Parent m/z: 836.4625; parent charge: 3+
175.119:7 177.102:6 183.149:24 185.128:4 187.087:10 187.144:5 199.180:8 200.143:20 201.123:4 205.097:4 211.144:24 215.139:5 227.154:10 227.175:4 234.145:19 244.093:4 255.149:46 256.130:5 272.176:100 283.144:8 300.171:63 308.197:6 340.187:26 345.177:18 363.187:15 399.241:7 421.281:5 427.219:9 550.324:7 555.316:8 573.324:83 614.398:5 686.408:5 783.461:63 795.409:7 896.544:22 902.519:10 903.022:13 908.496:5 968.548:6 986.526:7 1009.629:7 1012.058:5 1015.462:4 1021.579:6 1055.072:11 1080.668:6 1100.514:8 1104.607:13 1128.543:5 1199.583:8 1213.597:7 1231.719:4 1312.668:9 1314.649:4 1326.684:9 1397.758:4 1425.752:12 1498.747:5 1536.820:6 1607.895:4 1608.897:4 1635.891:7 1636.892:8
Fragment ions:
234.145	y2 +SK
363.187	y3 +E
573.324	y5 +PI
686.408	y6 +L
783.461	y7 +P
896.544	y8 +L
1009.629	y9 +I
1080.668	y10 +A
902.519	y16(2+)
1055.072	y19(2+) +SSM
1104.607	y20(2+) +V
300.171	b2 +WL
399.241	b3 +V
1498.747	b13
345.177	y3-H2O
555.316	y5-H2O
272.176	a2
183.149	internal LP-CO
185.128	internal LA
199.180	internal IL-CO
211.144	internal LP
227.175	internal IL
244.093	internal DQ
308.197	internal PLP
340.187	internal PIE
421.281	internal LPLP
427.219	internal PIES
550.324	internal PLPIE
903.022	y16(2+) 13C
Ranking:
  WLVSSMPNRDQLAILPLPIESK [almost certain, 99%]
Elemental formula: C114H187N29O32S
Monoisotopic mass: 2506.3618 Da
Share of listed intensity explained: 68%
Bond coverage: 11 of 21
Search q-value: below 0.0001
Protein: Probable HTH-type transcriptional regulator LeuO (leuO, B6EMM9)
Residues: 261-282
Protein's organism: Aliivibrio salmonicida

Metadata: Species sampled: Aliivibrio salmonicida LFI1238. The sample: strain: LFI1238; medium: minimal medium with 1% beta-chitin as sole carbon source; time: mid-exponential phase. Enzymatic digestion was performed using trypsin. How were the spectra acquired? On Q Exactive, using HCD.